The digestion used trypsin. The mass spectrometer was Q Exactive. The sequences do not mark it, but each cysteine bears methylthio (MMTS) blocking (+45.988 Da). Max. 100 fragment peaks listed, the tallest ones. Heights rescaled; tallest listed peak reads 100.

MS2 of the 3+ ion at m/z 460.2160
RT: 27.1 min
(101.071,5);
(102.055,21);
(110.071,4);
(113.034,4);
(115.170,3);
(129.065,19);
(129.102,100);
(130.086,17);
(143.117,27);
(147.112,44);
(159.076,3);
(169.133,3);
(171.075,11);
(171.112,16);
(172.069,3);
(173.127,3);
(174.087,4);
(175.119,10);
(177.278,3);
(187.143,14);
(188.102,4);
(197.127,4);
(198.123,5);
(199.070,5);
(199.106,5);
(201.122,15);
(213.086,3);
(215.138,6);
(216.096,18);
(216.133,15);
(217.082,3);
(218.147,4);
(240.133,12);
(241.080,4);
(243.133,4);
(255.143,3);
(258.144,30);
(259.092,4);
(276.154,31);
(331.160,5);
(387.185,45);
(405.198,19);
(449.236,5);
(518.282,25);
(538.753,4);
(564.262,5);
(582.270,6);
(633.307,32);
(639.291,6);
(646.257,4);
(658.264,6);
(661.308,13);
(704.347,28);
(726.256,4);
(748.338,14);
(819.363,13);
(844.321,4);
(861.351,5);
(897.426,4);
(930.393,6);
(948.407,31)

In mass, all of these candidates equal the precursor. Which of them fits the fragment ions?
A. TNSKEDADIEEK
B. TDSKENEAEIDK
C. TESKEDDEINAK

A fits best.

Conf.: 99%
Fragment annotation:
mz,ion
102.055,immonium E
129.102,y1-H2O
130.086,y1-NH3
147.112,y1
188.102,a2
198.123,int(SK-H2O)
199.070,b2-NH3
215.138,int(IE-CO)
216.096,b2
216.133,int(SK)
241.080,int(EE-H2O)
243.133,int(IE)
258.144,y2-H2O
259.092,int(EE)
276.154,y2
387.185,y3-H2O
405.198,y3
518.282,y4
538.753,y9++
582.270,y10++
633.307,y5
639.291,y11++
658.264,b6-NH3
704.347,y6
819.363,y7
844.321,b8-NH3
861.351,b8
930.393,y8-H2O
948.407,y8